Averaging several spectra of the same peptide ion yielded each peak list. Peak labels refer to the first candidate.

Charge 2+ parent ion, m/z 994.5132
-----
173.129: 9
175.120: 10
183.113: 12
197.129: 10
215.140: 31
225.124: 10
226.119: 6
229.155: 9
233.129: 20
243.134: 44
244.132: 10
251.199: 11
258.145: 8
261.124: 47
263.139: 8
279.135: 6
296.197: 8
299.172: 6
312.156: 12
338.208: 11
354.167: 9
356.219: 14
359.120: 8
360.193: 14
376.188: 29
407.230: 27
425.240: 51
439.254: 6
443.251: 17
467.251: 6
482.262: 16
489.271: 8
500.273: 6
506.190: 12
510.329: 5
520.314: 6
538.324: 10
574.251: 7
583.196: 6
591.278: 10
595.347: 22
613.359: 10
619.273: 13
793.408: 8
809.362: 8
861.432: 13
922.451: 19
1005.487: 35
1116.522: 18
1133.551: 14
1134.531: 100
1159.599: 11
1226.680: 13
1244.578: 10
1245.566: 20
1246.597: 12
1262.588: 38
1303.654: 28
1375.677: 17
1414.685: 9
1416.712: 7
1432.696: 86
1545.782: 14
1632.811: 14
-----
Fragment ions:
175.120	y1
215.140	a2
225.124	b2-H2O
226.119	int. QP
243.134	b2
258.145	int. SIG
299.172	int. GIQ
338.208	b3-H2O
356.219	b3
425.240	b4-H2O
439.254	int. PDIL
443.251	b4
538.324	b5-H2O
583.196	y2
595.347	b6-H2O
613.359	b6
809.362	y4
922.451	y5
1116.522	y7-H2O
1134.531	y7
1244.578	y8-H2O
1245.566	y8-NH3
1262.588	y8
1375.677	y9
1414.685	y10-H2O
1432.696	y10
1545.782	y11
1632.811	y12
Call: ELLSIGIQPDILIC(+305.07)R (99%)
Elemental formula: C85H146N22O28S2
Calculated mass: 1987.0118 Da
Bond coverage: 11 of 14
Order taken from the database: E1-L2, P9-D10

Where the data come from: Sample from Escherichia coli. Spectra were acquired by HCD fragmentation.